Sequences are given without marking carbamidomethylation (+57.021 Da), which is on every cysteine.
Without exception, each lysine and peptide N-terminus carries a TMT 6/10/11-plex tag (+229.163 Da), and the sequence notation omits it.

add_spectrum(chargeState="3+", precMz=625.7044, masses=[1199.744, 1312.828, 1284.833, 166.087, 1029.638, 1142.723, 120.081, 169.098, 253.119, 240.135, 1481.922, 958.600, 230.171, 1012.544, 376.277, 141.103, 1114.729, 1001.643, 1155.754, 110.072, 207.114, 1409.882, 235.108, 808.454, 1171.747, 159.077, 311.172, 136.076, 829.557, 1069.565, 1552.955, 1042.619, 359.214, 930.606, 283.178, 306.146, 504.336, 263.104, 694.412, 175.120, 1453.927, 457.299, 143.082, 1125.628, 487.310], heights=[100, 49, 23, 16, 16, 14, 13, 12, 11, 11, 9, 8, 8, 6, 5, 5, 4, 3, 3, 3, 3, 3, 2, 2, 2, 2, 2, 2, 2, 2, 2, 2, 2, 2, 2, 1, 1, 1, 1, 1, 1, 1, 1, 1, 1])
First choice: ELKEALGIPAAASF
How sure: high
PTMs: only the fixed ones | Backbone bonds with an ion: 10 of 13 | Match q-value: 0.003 | Protein's organism: Homo sapiens | Precursor neutral mass: 1874.091 Da | Specificity: one end was not made by the enzyme | Residues the ladder does not order: L2-K3
Peaks accounted for: 166.09 y1 | 253.12 y2 | 359.21 b1 | 829.56 b3 | 958.60 b4 | 1029.64 b5 | 1142.72 b6 | 1199.74 b7 | 1312.83 b8 | 1409.88 b9 | 235.11 y2-H2O | 306.15 y3-H2O | 930.61 a4 | 1001.64 a5 | 1114.73 a6 | 1171.75 a7 | 1284.83 a8 | 141.10 internal PA-CO | 143.08 internal AA | 159.08 internal AS | 169.10 internal PA | 240.14 internal PAA | 311.17 internal PAAA | 487.31 internal KE | 120.08 Imm-F | 230.17 whole tag

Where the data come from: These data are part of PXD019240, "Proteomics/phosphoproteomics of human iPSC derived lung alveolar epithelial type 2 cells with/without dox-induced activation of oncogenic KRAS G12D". The sample comes from Homo sapiens. Experimental condition: strain: iPSC line with NKX2-1 GFP and SFTPC tdTomato reporters; material: iPSC-derived alveolar epithelial type 2 cells; genotype: doxycycline-inducible KRAS G12D in AAVS1; extract: whole proteome; tmt mix: doxycycline vs vehicle. Enzymatic digestion was performed using trypsin. Acquired on Q Exactive HF-X. Processing: isotope clusters collapsed and converted to charge 1; other peaks left as measured.